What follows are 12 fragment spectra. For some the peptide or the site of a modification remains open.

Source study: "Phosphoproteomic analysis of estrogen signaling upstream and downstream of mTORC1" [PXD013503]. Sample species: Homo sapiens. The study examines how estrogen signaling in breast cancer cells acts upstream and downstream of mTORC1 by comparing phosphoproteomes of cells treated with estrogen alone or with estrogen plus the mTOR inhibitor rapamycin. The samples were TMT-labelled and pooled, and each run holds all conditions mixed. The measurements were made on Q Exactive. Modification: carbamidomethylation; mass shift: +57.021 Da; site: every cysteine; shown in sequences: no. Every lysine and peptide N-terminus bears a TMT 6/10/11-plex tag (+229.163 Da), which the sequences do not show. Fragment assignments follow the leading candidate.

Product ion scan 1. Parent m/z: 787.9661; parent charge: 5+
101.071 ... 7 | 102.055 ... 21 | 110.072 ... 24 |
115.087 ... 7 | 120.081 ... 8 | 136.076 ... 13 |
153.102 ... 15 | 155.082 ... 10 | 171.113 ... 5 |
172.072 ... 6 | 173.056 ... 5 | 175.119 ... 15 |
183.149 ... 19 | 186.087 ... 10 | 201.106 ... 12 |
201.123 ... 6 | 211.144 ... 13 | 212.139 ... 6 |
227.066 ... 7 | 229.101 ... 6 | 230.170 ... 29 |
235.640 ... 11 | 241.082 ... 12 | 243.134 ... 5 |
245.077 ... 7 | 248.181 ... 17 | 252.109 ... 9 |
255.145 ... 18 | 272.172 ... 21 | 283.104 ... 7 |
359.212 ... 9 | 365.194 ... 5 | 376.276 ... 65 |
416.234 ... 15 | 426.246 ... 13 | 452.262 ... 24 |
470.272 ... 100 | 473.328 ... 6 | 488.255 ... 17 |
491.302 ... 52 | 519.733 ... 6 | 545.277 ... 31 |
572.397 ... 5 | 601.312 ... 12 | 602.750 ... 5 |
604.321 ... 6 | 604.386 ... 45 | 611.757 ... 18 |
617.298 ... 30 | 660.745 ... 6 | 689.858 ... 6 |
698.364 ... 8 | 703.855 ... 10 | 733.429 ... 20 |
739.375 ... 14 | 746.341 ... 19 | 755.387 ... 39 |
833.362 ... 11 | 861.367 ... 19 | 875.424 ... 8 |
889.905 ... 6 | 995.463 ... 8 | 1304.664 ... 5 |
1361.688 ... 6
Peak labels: -
Proposed peptide: none found

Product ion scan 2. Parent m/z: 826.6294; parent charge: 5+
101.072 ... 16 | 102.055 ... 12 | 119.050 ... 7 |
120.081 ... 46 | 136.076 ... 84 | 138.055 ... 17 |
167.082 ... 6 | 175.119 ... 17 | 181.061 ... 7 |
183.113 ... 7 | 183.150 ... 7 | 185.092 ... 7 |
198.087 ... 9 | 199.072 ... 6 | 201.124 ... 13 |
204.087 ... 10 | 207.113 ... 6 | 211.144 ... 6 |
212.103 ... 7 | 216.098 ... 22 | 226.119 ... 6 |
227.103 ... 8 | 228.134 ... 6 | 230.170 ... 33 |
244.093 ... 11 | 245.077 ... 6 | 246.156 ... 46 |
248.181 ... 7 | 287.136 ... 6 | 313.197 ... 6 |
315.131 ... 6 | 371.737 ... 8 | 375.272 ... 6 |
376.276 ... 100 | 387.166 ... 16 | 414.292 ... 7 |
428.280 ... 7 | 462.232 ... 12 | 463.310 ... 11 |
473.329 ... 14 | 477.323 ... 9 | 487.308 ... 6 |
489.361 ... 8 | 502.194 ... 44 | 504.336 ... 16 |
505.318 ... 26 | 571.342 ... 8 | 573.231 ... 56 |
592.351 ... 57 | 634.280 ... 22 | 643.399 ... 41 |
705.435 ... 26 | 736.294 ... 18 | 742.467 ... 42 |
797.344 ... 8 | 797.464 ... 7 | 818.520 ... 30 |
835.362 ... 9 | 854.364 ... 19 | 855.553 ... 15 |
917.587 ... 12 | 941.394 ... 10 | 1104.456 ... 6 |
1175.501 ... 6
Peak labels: -
Proposed peptide: unknown

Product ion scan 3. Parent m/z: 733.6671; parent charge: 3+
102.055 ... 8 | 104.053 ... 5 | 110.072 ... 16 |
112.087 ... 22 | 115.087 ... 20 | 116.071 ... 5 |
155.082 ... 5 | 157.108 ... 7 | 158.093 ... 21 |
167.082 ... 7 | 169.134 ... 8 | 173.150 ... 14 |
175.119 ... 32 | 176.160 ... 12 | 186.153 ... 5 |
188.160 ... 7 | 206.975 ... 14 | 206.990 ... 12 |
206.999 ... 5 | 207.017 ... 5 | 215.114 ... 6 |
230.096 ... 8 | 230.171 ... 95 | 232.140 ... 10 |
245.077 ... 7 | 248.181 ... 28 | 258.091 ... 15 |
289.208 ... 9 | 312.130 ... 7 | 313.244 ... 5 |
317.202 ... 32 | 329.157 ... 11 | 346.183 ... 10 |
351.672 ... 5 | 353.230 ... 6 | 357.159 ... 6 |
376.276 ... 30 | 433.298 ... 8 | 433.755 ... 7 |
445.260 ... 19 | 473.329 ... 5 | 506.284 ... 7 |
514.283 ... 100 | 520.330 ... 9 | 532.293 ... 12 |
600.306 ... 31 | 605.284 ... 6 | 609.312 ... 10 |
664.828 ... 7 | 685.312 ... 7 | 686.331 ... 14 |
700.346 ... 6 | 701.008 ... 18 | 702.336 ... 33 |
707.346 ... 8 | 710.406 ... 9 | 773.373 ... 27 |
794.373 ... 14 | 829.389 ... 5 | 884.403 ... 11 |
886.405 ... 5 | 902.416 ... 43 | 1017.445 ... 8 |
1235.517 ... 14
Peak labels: 175.119 is y1 +R; 232.140 is y2 +G; 346.183 is y3 +N; 605.284 is y5 +CV; 702.336 is y6 +P; 351.672 is y6++; 773.373 is y7 +A; 902.416 is y8 +E; 1017.445 is y9 +D; 1235.517 is y11 +SM; 794.373 is y14++ +PVR; 317.202 is b1 +S; 445.260 is b2 +Q; 157.108 is y1-H2O; 158.093 is y1-NH3; 215.114 is y2-NH3; 329.157 is y3-NH3; 685.312 is y6-NH3; 884.403 is y8-H2O; 514.283 is b3-H3PO4; 710.406 is b5-H3PO4; 433.755 is b6-H3PO4++; 600.306 is b9-H3PO4++; 664.828 is b10-H3PO4++; 700.346 is b11-H3PO4++; 289.208 is a1; 701.008 is prec-H3PO4+++; 230.096 is int PC-CO; 245.077 is int DE; 258.091 is int PC; 353.230 is int PVR; 357.159 is int PCV; 686.331 is int PVRSMD; 102.055 is E immonium; 104.053 is M immonium; 112.087 is R-NH3 immonium; 230.171 is intact tag
Proposed peptide: SQS[+79.9663]PVRSMDEAPCVNGR, probability 95%
PTMs: phosphorylation on S3; Theoretical neutral mass: 2197.9812 Da; Backbone bonds with an ion: 12 of 16; Source protein: F-box only protein 42 (FBXO42, Q6P3S6)

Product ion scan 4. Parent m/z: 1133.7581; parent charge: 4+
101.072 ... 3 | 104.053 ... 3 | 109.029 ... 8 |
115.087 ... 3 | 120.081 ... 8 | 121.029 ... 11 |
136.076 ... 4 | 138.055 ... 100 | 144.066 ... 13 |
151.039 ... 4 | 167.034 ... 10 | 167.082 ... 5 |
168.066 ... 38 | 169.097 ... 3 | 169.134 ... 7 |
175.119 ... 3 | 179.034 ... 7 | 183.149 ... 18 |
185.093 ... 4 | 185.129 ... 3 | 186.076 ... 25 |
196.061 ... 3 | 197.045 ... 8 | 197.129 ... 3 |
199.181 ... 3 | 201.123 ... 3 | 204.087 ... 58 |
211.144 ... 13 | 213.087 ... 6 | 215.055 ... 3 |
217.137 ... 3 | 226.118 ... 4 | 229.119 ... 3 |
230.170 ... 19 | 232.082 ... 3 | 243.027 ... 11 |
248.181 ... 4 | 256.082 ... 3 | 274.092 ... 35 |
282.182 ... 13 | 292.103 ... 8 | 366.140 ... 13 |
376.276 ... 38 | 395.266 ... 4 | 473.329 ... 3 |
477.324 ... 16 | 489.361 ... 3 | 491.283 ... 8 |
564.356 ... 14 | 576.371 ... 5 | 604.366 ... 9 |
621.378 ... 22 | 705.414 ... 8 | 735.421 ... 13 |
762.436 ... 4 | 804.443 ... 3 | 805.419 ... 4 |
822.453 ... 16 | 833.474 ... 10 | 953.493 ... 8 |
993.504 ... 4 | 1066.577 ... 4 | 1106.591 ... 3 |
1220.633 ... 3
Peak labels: -
Proposed peptide: none found

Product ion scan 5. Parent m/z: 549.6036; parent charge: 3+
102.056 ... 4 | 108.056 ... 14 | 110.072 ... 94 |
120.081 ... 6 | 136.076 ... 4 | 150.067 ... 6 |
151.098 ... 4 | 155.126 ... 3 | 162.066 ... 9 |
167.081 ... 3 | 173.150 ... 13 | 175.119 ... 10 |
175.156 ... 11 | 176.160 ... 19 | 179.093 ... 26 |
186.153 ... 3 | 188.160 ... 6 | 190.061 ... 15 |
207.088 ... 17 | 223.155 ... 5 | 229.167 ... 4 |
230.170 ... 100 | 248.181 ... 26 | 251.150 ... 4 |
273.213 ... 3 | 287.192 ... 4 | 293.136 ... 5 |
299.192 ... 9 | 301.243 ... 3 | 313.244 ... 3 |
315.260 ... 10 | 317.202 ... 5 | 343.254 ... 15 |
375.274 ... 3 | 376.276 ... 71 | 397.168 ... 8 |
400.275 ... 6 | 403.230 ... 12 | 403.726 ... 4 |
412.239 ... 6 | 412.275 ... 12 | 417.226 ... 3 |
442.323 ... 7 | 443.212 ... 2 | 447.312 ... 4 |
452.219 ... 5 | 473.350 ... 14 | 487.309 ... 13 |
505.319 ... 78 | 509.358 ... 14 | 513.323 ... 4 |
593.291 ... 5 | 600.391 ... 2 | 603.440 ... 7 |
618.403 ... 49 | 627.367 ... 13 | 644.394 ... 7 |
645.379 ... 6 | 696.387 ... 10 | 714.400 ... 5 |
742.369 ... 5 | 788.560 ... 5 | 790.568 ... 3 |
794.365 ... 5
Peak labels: 376.276 is y1 +K; 505.319 is y2 +E; 618.403 is y3 +L; 397.168 is b1 +S[+79.9663]; 487.309 is y2-H2O; 600.391 is y3-H2O; 412.275 is b2-H3PO4; 513.323 is b3-H3PO4; 593.291 is b3-H2O; 627.367 is b4-H3PO4; 794.365 is b5-H3PO4; 223.155 is int HL-CO; 251.150 is int HL; 102.056 is E immonium; 110.072 is H immonium; 230.170 is intact tag
Proposed peptide: S[+79.9663]LTNS[+79.9663]HLEK, probability 85%; or SLT[+79.9663]NS[+79.9663]HLEK, probability 10%
PTMs: phosphorylation on S1 and phosphorylation on S5; Theoretical neutral mass: 1645.7883 Da; Backbone bonds with an ion: 4 of 8; Source protein: Sodium-coupled neutral amino acid symporter 1 (SLC38A1, Q9H2H9)

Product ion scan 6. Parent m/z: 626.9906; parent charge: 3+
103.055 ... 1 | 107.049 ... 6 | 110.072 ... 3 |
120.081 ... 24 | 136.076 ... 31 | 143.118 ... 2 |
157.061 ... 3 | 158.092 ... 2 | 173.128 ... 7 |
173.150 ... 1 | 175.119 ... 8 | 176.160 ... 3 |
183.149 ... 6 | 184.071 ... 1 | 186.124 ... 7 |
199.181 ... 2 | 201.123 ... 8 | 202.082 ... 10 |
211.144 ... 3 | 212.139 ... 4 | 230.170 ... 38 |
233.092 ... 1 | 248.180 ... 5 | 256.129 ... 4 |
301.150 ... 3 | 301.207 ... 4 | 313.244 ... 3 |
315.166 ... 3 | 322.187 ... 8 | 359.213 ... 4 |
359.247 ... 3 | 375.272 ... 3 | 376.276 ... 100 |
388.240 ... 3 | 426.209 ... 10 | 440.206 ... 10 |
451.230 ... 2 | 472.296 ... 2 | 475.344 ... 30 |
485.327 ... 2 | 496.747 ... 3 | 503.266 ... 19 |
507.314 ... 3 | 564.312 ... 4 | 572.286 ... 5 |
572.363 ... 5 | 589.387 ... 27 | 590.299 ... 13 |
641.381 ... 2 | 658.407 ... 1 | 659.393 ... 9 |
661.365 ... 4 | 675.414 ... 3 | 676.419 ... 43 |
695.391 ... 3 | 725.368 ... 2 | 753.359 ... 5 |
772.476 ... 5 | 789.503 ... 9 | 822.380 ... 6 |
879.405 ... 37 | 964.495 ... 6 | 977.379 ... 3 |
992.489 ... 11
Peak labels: -
Proposed peptide: none found

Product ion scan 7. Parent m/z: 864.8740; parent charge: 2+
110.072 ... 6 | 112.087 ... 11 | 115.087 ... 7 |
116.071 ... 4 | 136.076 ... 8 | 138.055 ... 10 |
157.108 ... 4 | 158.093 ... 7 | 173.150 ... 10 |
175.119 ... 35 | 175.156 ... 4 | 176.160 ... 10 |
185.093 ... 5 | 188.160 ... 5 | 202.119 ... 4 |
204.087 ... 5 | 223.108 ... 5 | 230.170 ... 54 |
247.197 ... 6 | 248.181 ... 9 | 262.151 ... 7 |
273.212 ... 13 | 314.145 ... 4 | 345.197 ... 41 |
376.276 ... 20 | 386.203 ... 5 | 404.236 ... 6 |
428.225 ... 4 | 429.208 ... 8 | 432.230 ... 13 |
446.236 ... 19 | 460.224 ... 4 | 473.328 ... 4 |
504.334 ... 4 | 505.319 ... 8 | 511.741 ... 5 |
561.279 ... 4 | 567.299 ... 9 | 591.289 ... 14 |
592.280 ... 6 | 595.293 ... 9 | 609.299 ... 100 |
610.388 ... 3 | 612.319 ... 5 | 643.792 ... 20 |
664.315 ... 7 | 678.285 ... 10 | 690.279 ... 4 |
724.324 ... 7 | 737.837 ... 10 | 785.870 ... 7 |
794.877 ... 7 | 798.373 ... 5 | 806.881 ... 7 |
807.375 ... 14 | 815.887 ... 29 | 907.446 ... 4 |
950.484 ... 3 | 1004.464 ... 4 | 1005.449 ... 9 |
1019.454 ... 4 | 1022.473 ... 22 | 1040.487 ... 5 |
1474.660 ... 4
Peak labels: 175.119 is y1 +R; 262.151 is y2 +S; 446.236 is y4 +PS; 609.299 is y5 +Y; 724.324 is y6 +D; 345.197 is b1 +D; 432.230 is b2 +S; 595.293 is b3 +Y; 157.108 is y1-H2O; 158.093 is y1-NH3; 428.225 is y4-H2O; 429.208 is y4-NH3; 591.289 is y5-H2O; 643.792 is y11-H3PO4++; 664.315 is b4-H3PO4; 907.446 is b6-H3PO4; 1022.473 is b7-H3PO4; 511.741 is b7-H3PO4++; 404.236 is a2; 567.299 is a3; 815.887 is prec-H3PO4++; 185.093 is int PS; 112.087 is R-NH3 immonium; 136.076 is Y immonium; 230.170 is intact tag
Proposed peptide: DSYS[+79.9663]SRDYPSSR, probability 60%; or DSYSS[+79.9663]RDYPSSR, probability 40%

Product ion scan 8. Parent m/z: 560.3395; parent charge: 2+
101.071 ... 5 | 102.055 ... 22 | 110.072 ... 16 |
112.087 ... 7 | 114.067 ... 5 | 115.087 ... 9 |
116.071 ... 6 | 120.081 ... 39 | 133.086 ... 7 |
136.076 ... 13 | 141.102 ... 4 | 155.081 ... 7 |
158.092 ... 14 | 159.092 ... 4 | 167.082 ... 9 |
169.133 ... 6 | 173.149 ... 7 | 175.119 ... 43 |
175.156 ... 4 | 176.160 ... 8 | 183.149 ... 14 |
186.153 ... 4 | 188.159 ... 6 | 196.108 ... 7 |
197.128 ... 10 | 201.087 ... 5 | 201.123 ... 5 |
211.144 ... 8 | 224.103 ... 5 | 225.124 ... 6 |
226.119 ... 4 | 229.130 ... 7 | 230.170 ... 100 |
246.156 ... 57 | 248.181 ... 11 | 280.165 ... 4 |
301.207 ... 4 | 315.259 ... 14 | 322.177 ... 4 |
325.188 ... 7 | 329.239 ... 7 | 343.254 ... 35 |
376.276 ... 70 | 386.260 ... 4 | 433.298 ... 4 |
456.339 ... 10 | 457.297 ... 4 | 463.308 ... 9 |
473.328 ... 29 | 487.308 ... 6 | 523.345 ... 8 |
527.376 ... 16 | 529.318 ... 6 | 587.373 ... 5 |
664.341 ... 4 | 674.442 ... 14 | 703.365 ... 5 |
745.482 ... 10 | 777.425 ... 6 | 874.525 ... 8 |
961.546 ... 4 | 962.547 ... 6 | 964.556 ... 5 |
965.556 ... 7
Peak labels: 175.119 is y1 +R; 246.156 is y2 +A; 664.341 is y6; 777.425 is y7 +L; 343.254 is b1 +L; 456.339 is b2 +L; 527.376 is b3 +A; 674.442 is b4 +F; 745.482 is b5 +A; 874.525 is b6 +E; 158.092 is y1-NH3; 229.130 is y2-NH3; 315.259 is a1; 102.055 is E immonium; 112.087 is R-NH3 immonium; 120.081 is F immonium; 230.170 is intact tag
Proposed peptide: LLAFAEAR, probability 99%
PTMs: only the fixed ones; Theoretical neutral mass: 1118.6651 Da; Backbone bonds with an ion: 7 of 7

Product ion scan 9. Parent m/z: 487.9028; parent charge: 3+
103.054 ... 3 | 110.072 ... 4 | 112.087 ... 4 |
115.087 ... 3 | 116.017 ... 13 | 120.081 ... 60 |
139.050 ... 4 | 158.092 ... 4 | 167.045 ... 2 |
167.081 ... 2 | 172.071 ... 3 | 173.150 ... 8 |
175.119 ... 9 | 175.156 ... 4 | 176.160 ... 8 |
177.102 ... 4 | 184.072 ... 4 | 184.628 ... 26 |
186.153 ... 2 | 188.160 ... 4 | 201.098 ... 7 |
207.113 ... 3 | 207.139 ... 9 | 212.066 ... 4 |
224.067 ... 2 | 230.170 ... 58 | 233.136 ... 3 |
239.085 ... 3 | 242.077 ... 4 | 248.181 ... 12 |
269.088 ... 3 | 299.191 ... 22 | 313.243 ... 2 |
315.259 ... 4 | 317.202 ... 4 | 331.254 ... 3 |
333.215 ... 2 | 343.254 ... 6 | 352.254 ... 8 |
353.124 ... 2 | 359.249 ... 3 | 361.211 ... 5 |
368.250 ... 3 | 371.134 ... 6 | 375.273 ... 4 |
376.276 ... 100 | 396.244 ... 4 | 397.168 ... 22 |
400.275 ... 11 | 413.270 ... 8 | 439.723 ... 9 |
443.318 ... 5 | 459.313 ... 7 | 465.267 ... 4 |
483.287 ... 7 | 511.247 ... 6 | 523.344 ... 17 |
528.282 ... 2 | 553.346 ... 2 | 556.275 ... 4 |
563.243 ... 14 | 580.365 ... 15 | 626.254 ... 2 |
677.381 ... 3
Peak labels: 376.276 is y1 +K; 523.344 is y2 +F; 580.365 is y3 +G; 397.168 is b1 +S[+79.9663]; 359.249 is y1-NH3; 677.381 is y4-NH3; 396.244 is b2-H3PO4; 556.275 is b3-H3PO4; 626.254 is a3; 120.081 is F immonium; 230.170 is intact tag
Proposed peptide: S[+79.9663]PCNNGFK, probability 99%
PTMs: phosphorylation on S1; Theoretical neutral mass: 1460.6889 Da; Backbone bonds with an ion: 4 of 7; Source protein: ORC ubiquitin ligase 1 (OBI1, Q5W0B1)

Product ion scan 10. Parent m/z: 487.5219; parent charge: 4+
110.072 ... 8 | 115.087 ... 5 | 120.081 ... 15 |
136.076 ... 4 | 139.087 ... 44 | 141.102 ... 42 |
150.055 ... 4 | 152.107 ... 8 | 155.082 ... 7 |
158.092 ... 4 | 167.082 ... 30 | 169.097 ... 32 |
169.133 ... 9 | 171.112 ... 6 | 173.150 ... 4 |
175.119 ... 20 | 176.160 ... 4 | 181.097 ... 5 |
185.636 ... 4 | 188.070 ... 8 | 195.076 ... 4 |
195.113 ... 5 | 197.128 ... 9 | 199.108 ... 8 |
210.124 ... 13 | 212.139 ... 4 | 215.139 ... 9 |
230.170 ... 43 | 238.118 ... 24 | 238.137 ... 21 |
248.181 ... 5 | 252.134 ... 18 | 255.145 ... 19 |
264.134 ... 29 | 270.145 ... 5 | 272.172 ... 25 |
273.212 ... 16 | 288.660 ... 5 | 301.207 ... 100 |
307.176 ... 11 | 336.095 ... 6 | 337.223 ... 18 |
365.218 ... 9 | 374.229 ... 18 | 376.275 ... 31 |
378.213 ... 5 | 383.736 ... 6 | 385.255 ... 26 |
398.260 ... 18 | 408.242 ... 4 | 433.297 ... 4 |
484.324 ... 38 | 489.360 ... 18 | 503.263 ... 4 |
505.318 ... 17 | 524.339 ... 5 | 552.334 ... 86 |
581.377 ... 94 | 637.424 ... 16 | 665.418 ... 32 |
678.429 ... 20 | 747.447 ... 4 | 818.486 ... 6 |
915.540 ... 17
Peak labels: 175.119 is y1 +R; 272.172 is y2 +P; 385.255 is y3 +L; 484.324 is y4 +V; 581.377 is y5 +P; 678.429 is y6 +P; 301.207 is b1 +A; 398.260 is b2 +P; 552.334 is b4 +PG; 665.418 is b5 +L; 158.092 is y1-NH3; 255.145 is y2-NH3; 747.447 is y7-H3PO4; 374.229 is y7-H3PO4++; 818.486 is y8-H3PO4; 915.540 is y9-H3PO4; 273.212 is a1; 524.339 is a4; 637.424 is a5; 141.102 is int PA-CO; 155.082 is int PG; 169.097 is int PA; 169.133 is int PV-CO; 171.112 is int GL; 181.097 is int TP-H2O; 195.113 is int PP; 197.128 is int PV; 199.108 is int TP; 215.139 is int LT; 252.134 is int PPG; 270.145 is int TPA; 336.095 is int PAS[+79.9663]; 365.218 is int PPGL; 230.170 is intact tag
Proposed peptide: APPGLTPAPAS[+79.9663]PPVLPR, probability 99%
PTMs: phosphorylation on S11; Theoretical neutral mass: 1946.0593 Da; Backbone bonds with an ion: 10 of 16; Source protein: Apical junction component 1 homolog (AJM1, C9J069)

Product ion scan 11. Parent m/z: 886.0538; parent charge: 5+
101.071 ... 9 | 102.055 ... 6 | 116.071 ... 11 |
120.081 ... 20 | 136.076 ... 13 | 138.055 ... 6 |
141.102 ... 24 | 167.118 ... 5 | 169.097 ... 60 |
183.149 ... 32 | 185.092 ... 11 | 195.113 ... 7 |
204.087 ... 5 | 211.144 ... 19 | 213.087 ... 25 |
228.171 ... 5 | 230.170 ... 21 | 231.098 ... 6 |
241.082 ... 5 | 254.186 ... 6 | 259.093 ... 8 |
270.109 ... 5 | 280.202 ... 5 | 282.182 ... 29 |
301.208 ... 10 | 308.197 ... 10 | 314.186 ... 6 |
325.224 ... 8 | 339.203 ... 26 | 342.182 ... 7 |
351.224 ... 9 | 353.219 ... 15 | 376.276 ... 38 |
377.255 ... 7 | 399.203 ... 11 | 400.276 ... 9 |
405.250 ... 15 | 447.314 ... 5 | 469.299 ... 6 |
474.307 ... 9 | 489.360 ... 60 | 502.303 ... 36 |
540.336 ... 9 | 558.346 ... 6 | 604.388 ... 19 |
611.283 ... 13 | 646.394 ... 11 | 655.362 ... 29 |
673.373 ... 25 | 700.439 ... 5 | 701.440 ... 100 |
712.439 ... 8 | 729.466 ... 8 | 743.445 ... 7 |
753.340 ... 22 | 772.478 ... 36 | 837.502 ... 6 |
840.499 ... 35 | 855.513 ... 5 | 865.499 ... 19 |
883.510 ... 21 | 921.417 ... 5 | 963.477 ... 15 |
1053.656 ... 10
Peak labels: -
Proposed peptide: no reliable match

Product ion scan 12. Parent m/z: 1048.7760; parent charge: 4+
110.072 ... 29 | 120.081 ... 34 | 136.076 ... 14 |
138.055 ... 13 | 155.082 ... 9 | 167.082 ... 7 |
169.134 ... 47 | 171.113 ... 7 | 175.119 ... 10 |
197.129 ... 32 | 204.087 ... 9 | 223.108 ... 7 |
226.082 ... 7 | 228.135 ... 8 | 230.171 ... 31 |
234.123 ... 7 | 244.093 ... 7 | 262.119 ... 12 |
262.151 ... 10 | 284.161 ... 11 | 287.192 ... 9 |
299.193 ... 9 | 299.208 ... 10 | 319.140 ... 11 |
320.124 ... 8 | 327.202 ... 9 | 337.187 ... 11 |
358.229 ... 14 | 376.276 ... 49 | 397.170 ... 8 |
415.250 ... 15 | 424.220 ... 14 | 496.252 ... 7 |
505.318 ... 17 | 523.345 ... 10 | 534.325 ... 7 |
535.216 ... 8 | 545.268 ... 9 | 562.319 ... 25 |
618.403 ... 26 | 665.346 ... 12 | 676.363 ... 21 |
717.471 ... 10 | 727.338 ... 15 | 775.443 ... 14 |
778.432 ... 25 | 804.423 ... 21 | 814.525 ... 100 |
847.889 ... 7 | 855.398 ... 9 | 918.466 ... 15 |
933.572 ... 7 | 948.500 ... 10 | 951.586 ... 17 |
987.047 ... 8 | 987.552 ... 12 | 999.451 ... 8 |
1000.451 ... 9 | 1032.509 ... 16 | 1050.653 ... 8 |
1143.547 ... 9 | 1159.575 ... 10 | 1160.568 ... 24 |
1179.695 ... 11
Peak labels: -
Proposed peptide: unknown